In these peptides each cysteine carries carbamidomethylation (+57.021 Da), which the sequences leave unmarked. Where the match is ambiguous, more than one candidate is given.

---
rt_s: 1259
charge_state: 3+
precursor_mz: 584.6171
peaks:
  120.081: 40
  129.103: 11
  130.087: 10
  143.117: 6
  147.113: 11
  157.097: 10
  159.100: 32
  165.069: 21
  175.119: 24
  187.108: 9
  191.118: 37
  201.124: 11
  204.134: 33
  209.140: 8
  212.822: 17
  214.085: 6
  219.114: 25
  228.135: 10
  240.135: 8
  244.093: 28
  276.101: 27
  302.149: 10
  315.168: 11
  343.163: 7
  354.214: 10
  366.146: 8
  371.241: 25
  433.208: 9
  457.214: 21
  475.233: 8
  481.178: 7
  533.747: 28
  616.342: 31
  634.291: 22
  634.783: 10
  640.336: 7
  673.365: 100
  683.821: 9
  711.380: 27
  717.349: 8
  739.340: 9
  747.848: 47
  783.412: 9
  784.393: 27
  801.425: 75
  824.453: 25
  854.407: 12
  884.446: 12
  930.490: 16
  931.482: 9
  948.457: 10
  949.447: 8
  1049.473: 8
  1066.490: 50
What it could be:
1. ASVGAVSNPDHGNINDGK (very high)
Calculated monoisotopic mass: 1750.8234 Da; Error: +3.4 ppm; Cleavages seen: 11 of 17; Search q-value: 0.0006; Organism: Brucella abortus; Neutral mass: 1750.829 Da; Peptide ends: one end was not made by the enzyme; Residues whose order the peaks leave open: A1-V3, S7-N8, G12-I14, N15-D16
Identified fragments:
y1-H2O: 129.103
y1-NH3: 130.087
y1: 147.113
y2-NH3: 187.108
y2: 204.134
int(VGA): 228.135
b3-H2O: 240.135
b4: 315.168
int(IND): 343.163
y4: 433.208
y10^2: 533.747
y12^2: 634.291
y13^2: 683.821
y7: 717.349
y15-NH3^2: 739.340
y15^2: 747.848
b9: 783.412
y8: 854.407
y10-NH3: 1049.473
y10: 1066.490

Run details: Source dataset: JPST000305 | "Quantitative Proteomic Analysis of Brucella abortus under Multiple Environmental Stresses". The material is from Brucella abortus. Experimental condition: strain: 104-M; material: cells. Cleaved with trypsin. Instrument used: Q Exactive.